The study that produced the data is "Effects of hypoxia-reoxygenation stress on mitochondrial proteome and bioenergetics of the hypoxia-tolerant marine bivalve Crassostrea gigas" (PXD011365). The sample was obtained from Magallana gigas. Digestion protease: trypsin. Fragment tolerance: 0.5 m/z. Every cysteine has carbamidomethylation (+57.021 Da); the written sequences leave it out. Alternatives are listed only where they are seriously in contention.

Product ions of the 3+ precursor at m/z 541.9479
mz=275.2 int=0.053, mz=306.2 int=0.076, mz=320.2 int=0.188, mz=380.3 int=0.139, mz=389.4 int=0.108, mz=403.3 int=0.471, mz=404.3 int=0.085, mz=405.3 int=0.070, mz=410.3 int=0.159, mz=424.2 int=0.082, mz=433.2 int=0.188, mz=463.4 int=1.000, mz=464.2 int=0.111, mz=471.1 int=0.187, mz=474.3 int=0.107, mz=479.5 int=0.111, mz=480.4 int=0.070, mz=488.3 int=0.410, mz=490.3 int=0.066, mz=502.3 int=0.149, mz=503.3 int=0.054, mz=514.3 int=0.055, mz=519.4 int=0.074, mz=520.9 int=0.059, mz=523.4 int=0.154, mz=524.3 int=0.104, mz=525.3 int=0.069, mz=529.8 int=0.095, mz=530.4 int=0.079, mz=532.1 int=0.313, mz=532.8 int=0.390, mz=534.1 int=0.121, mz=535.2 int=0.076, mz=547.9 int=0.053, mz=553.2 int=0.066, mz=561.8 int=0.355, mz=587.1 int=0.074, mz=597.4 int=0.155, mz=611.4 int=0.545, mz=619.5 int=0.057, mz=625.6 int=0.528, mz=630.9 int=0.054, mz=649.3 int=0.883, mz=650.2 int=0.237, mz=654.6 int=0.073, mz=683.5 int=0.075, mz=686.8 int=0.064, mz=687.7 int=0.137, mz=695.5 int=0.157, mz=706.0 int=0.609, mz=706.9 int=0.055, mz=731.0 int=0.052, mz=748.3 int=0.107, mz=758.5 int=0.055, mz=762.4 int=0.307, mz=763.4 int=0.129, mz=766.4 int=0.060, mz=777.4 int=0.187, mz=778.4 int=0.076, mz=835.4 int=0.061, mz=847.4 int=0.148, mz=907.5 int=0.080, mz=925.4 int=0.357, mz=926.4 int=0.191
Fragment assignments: 649.3 y5 | 611.4 b10^2 | 403.3 y3 | 488.3 b8^2 | 561.8 b9^2 | 650.2 y5+i | 777.4 y6 | 695.5 y11^2 | 502.3 y4 | 847.4 b7 | 389.4 y6^2 | 748.3 b6 | 404.3 y3+i | 424.2 b7^2 | 778.4 y6+i | 306.2 y2 | 630.9 y10^2 | 503.3 y4+i | 731.0 y12^2
Possible peptides:
- YAERDIVQFVPMR, 99%
Molecular formula: C73H114N20O20S; Calculated monoisotopic mass: 1622.8239 Da; Precursor error: -1.2 ppm; Share of listed intensity explained: 37%; Backbone bonds with an ion: 9 of 12; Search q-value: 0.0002